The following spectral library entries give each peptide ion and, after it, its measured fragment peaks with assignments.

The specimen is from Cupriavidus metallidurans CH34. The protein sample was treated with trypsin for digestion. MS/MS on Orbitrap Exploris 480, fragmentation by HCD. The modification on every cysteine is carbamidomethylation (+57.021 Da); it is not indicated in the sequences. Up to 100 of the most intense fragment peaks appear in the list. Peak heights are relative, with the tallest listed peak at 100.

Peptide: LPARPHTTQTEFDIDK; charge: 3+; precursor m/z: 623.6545
169.098 8.3 / 175.119 20.0 / 183.149 16.4 (a2) / 185.092 7.6 / 187.144 23.0
200.139 11.1 / 201.124 15.3 / 203.103 9.4 / 211.120 8.6 / 211.143 8.7 (b2)
226.119 20.7 / 229.118 7.6 / 230.113 11.7 / 231.097 15.1 / 235.116 15.3
244.129 11.4 (y2-H2O) / 246.155 28.4 / 262.107 8.8 / 262.140 100.0 (y2) / 263.103 17.6
266.160 21.2 / 280.159 18.5 / 308.673 8.9 / 316.686 7.7 / 321.677 21.0
322.703 15.4 / 325.199 27.1 (int PAR) / 330.682 17.0 / 336.700 14.2 (b6(2+)) / 358.207 9.5
359.198 8.3 / 372.199 24.0 / 374.133 8.3 / 375.222 50.9 (y3) / 378.219 8.9 (b7-H2O(2+))
387.222 10.2 (b7(2+)) / 428.743 11.7 (b8-H2O(2+)) / 436.229 14.6 / 438.283 13.2 (b4) / 445.240 18.6
473.751 7.6 / 486.756 10.8 / 490.249 21.4 (y4) / 493.194 11.1 (int TEFD) / 495.758 12.5
543.292 15.1 (b10-H2O(2+)) / 551.273 8.0 / 551.772 11.6 / 552.287 9.3 / 559.312 28.7 (int PARPH)
560.293 17.1 / 565.273 10.5 (int PHTTQ) / 574.284 29.4 / 579.957 14.5 / 580.289 20.2
585.961 18.8 (y15(3+)) / 599.307 8.8 / 607.819 15.1 (b11-H2O(2+)) / 616.333 7.7 / 616.825 10.1 (b11(2+))
617.325 12.3 (b11(2+)+i) / 618.319 8.1 / 633.811 9.0 / 637.319 34.2 (y5) / 642.805 8.4
644.402 13.2 (a6) / 660.354 9.6 (int PARPHT) / 672.394 34.8 (b6) / 673.819 8.3 / 682.325 14.5
682.825 18.5 / 691.326 50.9 / 738.868 12.9 (b13-H2O(2+)) / 739.360 8.5 (b13-NH3(2+)) / 743.355 15.3
747.872 13.9 (b13(2+)) / 748.367 21.6 (b13(2+)+i) / 761.402 8.4 / 766.368 23.6 (y6) / 774.450 8.2
805.371 8.1 / 821.376 9.5 / 829.913 23.7 (y14(2+)) / 867.409 45.6 (y7) / 869.427 20.2 (y15-H2O(2+))
870.417 14.9 / 878.437 60.7 (y15(2+)) / 889.464 8.1 / 933.463 32.1 / 977.463 8.1 (y8-H2O)
978.448 22.7 (y8-NH3) / 986.432 11.5 / 995.461 15.5 (y8) / 1002.549 10.1 (b9) / 1014.460 10.4
1096.519 17.3 (y9) / 1197.557 8.3 (y10) / 1284.597 11.4 / 1381.650 23.3 / 1495.745 9.9
Estimated probability: 0.99

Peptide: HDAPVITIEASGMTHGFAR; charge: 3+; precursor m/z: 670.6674
169.096 15.8 (int AP) / 169.134 24.8 (int PV-CO) / 175.119 42.7 (y1) / 181.109 15.0 / 182.092 15.3
183.148 12.9 / 185.165 17.5 (int VI-CO) / 186.124 9.4 / 186.499 8.0 / 187.088 15.5
187.108 12.9 / 187.143 37.3 (int IT-CO) / 197.128 40.6 (int PV) / 199.179 13.6 / 213.161 10.2 (int VI)
215.139 35.4 (int IT) / 227.103 20.6 / 235.083 11.2 (b2-H2O) / 235.144 79.1 / 242.186 47.5
243.135 9.3 (int IE) / 246.156 21.4 (y2) / 253.093 94.0 (b2) / 258.108 37.0 / 258.140 8.9
260.138 50.5 / 263.138 43.6 / 268.166 16.6 (int APV) / 270.181 13.9 / 281.160 13.8
288.136 15.0 / 294.153 14.4 (y5(2+)) / 306.120 47.8 (b3-H2O) / 308.358 8.5 / 310.212 23.1 (int PVI)
317.169 11.3 (b6(2+)) / 324.130 42.3 (b3) / 326.168 12.0 / 344.183 14.4 (int TIE) / 344.684 15.0 (y6(2+))
358.691 45.5 (b7-H2O(2+)) / 367.695 42.1 (b7(2+)) / 380.229 8.8 / 383.195 14.1 (int DAPV) / 387.195 9.8
393.247 10.9 / 411.256 9.4 / 415.232 27.2 (b8-H2O(2+)) / 425.179 8.2 / 442.220 10.4
450.246 46.8 (y4) / 477.277 8.6 / 482.225 11.9 (y9(2+)) / 520.253 88.5 (b5) / 526.762 13.9
527.261 22.3 / 582.267 9.3 (y11(2+)) / 587.304 36.1 (y5) / 605.342 11.7 (a6) / 633.336 72.1 (b6)
652.358 10.0 / 682.462 19.9 / 688.357 36.5 (y6) / 689.346 13.5 (y13(2+)) / 703.409 33.1
716.370 76.4 (b7-H2O) / 734.380 65.9 (b7) / 735.394 18.2 / 786.451 10.4 / 811.492 12.5
819.388 19.1 (y7) / 826.410 19.2 / 827.428 10.7 / 829.449 9.5 (b8-H2O) / 847.472 11.0 (b8)
857.484 17.1 / 863.444 52.1 / 864.436 20.2 / 876.416 65.8 (y8) / 877.408 19.2
960.481 22.0 / 963.449 100.0 (y9) / 964.468 93.8 / 970.556 11.7 / 976.515 14.0 (b9)
983.546 42.1 / 1017.467 11.5 (y10-NH3) / 1034.478 94.9 (y10) / 1052.504 48.0 / 1059.583 10.0
1067.608 39.4 / 1070.518 22.8 / 1077.564 55.7 / 1078.587 25.5 / 1145.516 18.1 (y11-H2O)
1163.522 95.9 (y11) / 1165.548 16.7 / 1276.613 33.9 (y12) / 1377.669 43.0 (y13) / 1583.103 12.0
Estimated probability: 0.99